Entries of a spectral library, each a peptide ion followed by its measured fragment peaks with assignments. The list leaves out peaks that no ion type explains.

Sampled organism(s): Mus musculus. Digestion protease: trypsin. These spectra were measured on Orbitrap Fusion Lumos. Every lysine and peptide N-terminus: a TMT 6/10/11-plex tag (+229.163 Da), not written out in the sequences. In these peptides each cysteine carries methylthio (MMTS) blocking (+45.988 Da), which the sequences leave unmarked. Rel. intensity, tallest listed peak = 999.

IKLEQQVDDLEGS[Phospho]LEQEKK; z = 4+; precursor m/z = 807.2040
(230.170, 975) intact tag
(350.759, 180) b2++
(367.270, 317) y2++
(376.276, 484) y1
(407.302, 146) b3++
(471.823, 428) b4++
(495.821, 353) y4++
(535.852, 389) b5++
(560.342, 175) y5++
(599.882, 909) b6++
(616.884, 431) y6++
(649.416, 405) b7++
(679.906, 504) y8-H3PO4++
(706.929, 566) b8++
(744.426, 246) y9-H3PO4++
(744.927, 301) y9-H3PO4++ isotope
(755.934, 139) b9-NH3++
(764.442, 999) b9++
(782.705, 146) p-H3PO4++++
(800.969, 325) y10-H3PO4++
(801.470, 435) y10-H3PO4++ isotope
(820.983, 166) b10++
(821.487, 313) b10++ isotope
(858.481, 283) y11-H3PO4++
(858.983, 416) y11-H3PO4++ isotope
(885.505, 165) b11++
(915.995, 301) y12-H3PO4++
(916.497, 638) y12-H3PO4++ isotope
(948.525, 168) b13-H3PO4++
(949.028, 345) b13-H3PO4++ isotope
ID confidence: confident, 99%

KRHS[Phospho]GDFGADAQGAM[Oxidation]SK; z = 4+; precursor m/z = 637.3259
(223.152, 119) y2-H2O++
(230.170, 541) intact tag
(305.675, 146) y3++
(376.276, 516) y1
(445.297, 168) y2-H2O
(463.308, 999) y2
(475.308, 140) b4-H3PO4++
(537.268, 565) b10+++
(546.345, 367) y3-CH4SO
(560.947, 122) b11+++
(561.332, 173) b6-H3PO4++
(610.343, 283) y3
(612.831, 434) p-H3PO4++++
(613.082, 791) p-H3PO4++++ isotope
(613.333, 520) p-H3PO4++++ 2nd isotope
(621.326, 217) p-CH4SO++++
(621.576, 254) p-CH4SO++++ isotope
(674.402, 207) y5-CH4SO
(698.896, 140) b9-H3PO4++
(738.401, 161) y5
(747.890, 131) b9++
(756.409, 639) b10-H3PO4++
(791.927, 153) b11-H3PO4++
(805.397, 384) b10++
(840.917, 122) b11++
ID confidence: confident, 99%

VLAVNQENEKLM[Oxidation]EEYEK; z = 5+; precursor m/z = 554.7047
(102.055, 55) imm E
(136.076, 199) imm Y
(214.118, 21) internal-VN
(226.082, 55) internal-EN-H2O
(230.170, 288) intact tag
(241.082, 44) internal-EE-H2O
(243.109, 49) internal-NQ
(244.093, 24) internal-EN
(244.157, 40) y2-H2O++
(259.075, 22) internal-M[Oxidation]E-H2O
(259.092, 28) internal-EE
(265.118, 23) internal-EY-CO
(277.085, 52) internal-M[Oxidation]E
(293.113, 21) internal-EY
(301.244, 52) a1
(329.238, 150) b1
(334.694, 21) y3++
(372.152, 25) internal-NQE
(376.276, 431) y1
(406.128, 32) internal-M[Oxidation]EE
(414.327, 25) a2
(442.323, 324) b2
(471.349, 24) internal-KL
(485.365, 46) a3
(487.308, 135) y2-H2O
(505.318, 442) y2
(513.360, 999) b3
(584.433, 28) a4
(601.351, 73) internal-NEK
(612.428, 368) b4
(668.382, 356) y3
(714.435, 33) internal-NEKL
(726.471, 106) b5
(730.393, 27) internal-ENEK
(747.426, 24) internal-EKLM[Oxidation]
(779.413, 50) y4-H2O
(783.948, 34) b10-NH3++
(792.461, 45) b10++
(797.423, 66) y4
(849.003, 21) b11++
(854.529, 23) b6
(908.455, 32) y5-H2O
(926.466, 72) y5
(1009.503, 25) y6-CH4SO
ID confidence: confident, 99%

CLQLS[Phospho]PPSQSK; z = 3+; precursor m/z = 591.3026
(101.071, 38) imm Q
(230.170, 475) intact tag
(376.276, 722) y1
(379.167, 104) b1
(388.229, 62) y5++
(436.759, 122) y6++
(463.308, 397) y2
(464.258, 54) a2
(492.252, 220) b2
(573.357, 68) y3-H2O
(574.340, 138) y3-NH3
(620.310, 693) b3
(678.400, 453) y4
(757.442, 102) y5-H2O
(758.427, 80) y5-NH3
(775.452, 999) y5
(802.416, 267) b5-H3PO4
(1083.554, 40) b8-H3PO4
ID confidence: confident, 99%

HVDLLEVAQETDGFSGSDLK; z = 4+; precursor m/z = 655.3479
(102.055, 144) imm E
(110.071, 136) imm H
(120.081, 353) imm F
(200.103, 88) internal-AQ
(230.170, 467) intact tag
(243.134, 109) internal-LE
(258.108, 80) internal-QE
(291.166, 153) b3++
(347.708, 285) b4++
(376.276, 999) y1
(404.250, 137) b5++
(468.771, 504) b6++
(489.360, 521) y2
(518.305, 165) b7++
(581.324, 292) b3
(604.386, 276) y3
(691.418, 146) y4
(694.408, 396) b4
(748.440, 271) y5
(807.492, 272) b5
(835.471, 299) y6
(936.534, 588) b6
(1035.602, 234) b7
(1106.639, 180) b8
ID confidence: confident, 99%

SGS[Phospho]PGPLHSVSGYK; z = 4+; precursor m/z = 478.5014
(110.071, 235) imm H
(136.076, 510) imm Y
(225.098, 61) internal-HS
(230.170, 293) intact tag
(348.203, 37) internal-PLH
(374.223, 38) b2
(376.275, 999) y1
(443.245, 442) b3-H3PO4
(472.761, 114) b8-H3PO4++
(502.280, 49) internal-PGPLH
(503.780, 36) y7++
(516.277, 108) b9-H3PO4++
(521.749, 48) b8++
(539.339, 168) y2
(556.260, 49) b9-H2O++
(596.360, 198) y3
(597.319, 173) b5-H3PO4
(637.838, 47) b12-H3PO4++
(649.309, 36) b11-H2O++
(683.392, 211) y4
(695.295, 45) b5
(782.460, 43) y5
(807.455, 187) b7-H3PO4
(869.492, 115) y6
(905.432, 53) b7
ID confidence: confident, 98%